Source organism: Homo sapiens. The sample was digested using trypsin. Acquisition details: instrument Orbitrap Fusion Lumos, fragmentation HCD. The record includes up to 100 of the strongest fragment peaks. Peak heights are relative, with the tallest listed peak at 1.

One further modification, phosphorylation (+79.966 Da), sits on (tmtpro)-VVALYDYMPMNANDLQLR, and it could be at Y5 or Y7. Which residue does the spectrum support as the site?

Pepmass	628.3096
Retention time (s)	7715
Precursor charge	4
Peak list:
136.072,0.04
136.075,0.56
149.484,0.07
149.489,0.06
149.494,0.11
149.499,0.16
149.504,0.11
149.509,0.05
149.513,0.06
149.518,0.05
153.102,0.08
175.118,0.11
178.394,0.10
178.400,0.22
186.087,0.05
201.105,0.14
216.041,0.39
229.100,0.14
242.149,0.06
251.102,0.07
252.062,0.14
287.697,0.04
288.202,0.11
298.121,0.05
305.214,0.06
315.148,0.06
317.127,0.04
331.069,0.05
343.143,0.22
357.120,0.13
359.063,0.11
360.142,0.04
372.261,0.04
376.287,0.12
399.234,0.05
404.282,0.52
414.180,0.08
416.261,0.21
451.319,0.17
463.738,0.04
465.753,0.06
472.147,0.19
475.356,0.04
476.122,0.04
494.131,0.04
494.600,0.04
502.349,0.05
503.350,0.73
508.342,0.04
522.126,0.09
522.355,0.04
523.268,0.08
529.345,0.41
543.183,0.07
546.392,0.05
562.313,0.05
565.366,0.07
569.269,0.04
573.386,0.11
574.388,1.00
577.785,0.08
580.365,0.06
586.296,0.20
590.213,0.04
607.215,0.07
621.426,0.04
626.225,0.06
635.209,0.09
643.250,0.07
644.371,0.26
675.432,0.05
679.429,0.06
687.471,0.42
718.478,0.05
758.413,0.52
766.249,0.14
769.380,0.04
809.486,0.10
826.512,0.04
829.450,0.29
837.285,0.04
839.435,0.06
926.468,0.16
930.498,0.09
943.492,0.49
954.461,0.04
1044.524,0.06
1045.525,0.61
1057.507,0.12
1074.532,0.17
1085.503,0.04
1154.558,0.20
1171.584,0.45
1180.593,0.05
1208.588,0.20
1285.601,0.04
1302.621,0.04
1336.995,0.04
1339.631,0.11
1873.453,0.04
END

The modified residue is Y5: (tmtpro)-VVALY(ph)DYMPMNANDLQLR. What is seen for b(5) at 930.498 and b(6) at 1045.525 fits Y5 and does not fit Y7.

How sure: almost certain
Matched peaks:
b(3)	574.39
b(2)	503.35
b(6)	1045.53
Y immonium	136.08
b(1)	404.28
y(6)	758.41
y(8)	943.49
y(10)	1171.58
b(4)	687.47
y(4)	529.35
Y(ph) immonium	216.04
y(7)	829.45
y(5)	644.37
int. PMN	343.14
y(3)	416.26
y(10)^2+	586.30
b(7)	1208.59
y(10)-17	1154.56
int. LY(ph)D	472.15
y(9)	1074.53
y(8)-17	926.47
int. MP-28	201.11
int. MP	229.10
int. LY(ph)	357.12
a(1)	376.29
y(9)-17	1057.51
y(2)	288.20
int. Y(ph)D	359.06
b(8)	1339.63
y(1)	175.12
int. Y(ph)DY	522.13
int. LY(ph)DY	635.21
b(5)	930.50
y(10)-17^2+	577.79
int. PMNA	414.18
int. ALY(ph)D	543.18
int. PMNAND	643.25
int. LQ	242.15
intact tag	305.21
y(3)-17	399.23
a(3)	546.39
a(7)	1180.59
int. NA	186.09
int. Y(ph)D-28	331.07
int. MPM	360.14
int. MNA	317.13
y(11)-17	1285.60
a(2)	475.36
y(8)-17^2+	463.74
y(11)	1302.62